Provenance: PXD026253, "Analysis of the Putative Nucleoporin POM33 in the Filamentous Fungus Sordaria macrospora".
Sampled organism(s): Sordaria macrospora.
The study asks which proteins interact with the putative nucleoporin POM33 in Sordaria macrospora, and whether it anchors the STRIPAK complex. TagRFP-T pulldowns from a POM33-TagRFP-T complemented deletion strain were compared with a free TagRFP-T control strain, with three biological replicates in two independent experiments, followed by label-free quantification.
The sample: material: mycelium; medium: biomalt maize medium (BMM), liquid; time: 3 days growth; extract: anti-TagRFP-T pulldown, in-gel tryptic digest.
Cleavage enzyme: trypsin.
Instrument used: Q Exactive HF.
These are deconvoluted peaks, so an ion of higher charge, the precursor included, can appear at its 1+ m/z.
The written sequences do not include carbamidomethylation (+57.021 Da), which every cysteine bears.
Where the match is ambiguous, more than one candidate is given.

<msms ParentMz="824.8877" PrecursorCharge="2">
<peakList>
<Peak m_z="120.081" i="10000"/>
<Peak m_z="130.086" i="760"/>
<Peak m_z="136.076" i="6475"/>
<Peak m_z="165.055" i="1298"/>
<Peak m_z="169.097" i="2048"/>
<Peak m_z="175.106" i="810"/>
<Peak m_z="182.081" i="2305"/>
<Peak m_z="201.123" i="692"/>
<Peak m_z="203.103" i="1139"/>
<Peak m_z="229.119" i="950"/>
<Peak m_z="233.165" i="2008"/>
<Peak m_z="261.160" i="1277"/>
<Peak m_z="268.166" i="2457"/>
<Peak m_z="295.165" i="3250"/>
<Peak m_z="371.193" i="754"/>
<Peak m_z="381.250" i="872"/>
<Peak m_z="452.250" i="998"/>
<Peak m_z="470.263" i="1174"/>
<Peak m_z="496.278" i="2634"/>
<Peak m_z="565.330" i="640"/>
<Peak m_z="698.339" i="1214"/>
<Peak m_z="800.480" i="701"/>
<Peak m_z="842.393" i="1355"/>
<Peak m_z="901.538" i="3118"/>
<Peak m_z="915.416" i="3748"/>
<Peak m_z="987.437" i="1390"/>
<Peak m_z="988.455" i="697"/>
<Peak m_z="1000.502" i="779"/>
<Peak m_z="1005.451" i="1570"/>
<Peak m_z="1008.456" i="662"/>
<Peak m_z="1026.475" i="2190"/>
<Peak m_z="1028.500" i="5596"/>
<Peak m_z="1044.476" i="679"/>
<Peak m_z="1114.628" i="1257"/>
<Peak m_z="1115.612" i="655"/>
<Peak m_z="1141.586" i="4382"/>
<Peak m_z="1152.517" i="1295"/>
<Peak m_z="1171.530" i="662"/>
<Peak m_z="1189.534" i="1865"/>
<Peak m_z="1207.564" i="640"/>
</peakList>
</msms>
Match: TTPAVLDSDGSYFLY 99%
Monoisotopic mass: 1647.7668 Da | Share of listed intensity explained: 59% | Neutral mass: 1647.761 Da | Specificity: one end was not made by the enzyme | Order not shown by the fragments: P3-A4, L6-S11, Y12-F13
Ions assigned: 120.081 (imm. F), 136.076 (imm. Y), 295.165 (y2+), 496.278 (internal PAVLD), 268.166 (internal PAV), 182.081 (y1+), 1026.475 (b11-H2O+), 169.097 (internal PA), 233.165 (internal FL-CO), 1189.534 (b12-H2O+), 261.160 (internal FL), 470.263 (b5+), 203.103 (b2+), 452.250 (b5-H2O+), 229.119 (internal LD), 381.250 (internal PAVL), 175.106 (a2+), 371.193 (b4+), 201.123 (internal LD-CO), 1044.476 (b11+), 565.330 (b6-H2O+)